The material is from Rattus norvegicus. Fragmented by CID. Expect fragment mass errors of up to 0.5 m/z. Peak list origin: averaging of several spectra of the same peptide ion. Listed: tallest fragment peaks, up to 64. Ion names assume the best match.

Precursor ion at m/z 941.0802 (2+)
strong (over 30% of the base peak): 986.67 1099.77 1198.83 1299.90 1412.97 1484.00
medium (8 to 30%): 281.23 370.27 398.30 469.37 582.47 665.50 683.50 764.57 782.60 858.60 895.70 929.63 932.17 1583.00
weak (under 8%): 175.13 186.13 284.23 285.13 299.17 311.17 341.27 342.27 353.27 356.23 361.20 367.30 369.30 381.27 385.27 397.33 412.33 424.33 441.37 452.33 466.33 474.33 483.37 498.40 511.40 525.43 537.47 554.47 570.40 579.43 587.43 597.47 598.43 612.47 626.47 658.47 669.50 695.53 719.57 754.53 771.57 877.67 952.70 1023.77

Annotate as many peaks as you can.
y10 = 986.67 | y11 = 1099.77 | y13 = 1299.90 | y15 = 1484.00 | y12 = 1198.83 | y14 = 1412.97 | b6 = 582.47 | y9 = 929.63 | y8 = 858.60 | b9 = 895.70 | b8 = 782.60 | y16 = 1583.00 | b8-H2O = 764.57 | b7 = 683.50 | b5 = 469.37 | b4 = 398.30 | b7-H2O = 665.50 | a4 = 370.27 | b3-H2O = 281.23 | prec-H2O++ = 932.17 | y7 = 771.57 | a6 = 554.47 | y6 = 658.47 | y5 = 587.43 | y3 = 361.20 | b3 = 299.17 | b11 = 1023.77 | y4 = 474.33 | b9-H2O = 877.67 | b2 = 186.13 | b10 = 952.70 | a5 = 441.37 | y1 = 175.13 | y5-NH3 = 570.40 | b5-NH3 = 452.33 | b4-NH3 = 381.27 | b13++ = 612.47

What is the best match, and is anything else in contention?
GKLVALTVLGASLALLGER
Assignment confidence: 0.99

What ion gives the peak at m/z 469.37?
Peak at m/z 469.37, assigned b5: the first 5 residues (GKLVA), charge 1+.

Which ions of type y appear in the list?
y1, y3, y4, y5, y6, y7, y8, y9, y10, y11, y12, y13, y14, y15 and y16.

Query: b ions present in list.
b2, b3, b4, b5, b6, b7, b8, b9, b10, b11 and b13.

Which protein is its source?
Serum paraoxonase/lactonase 3 (Pon3, Q68FP2), residues 2 to 20.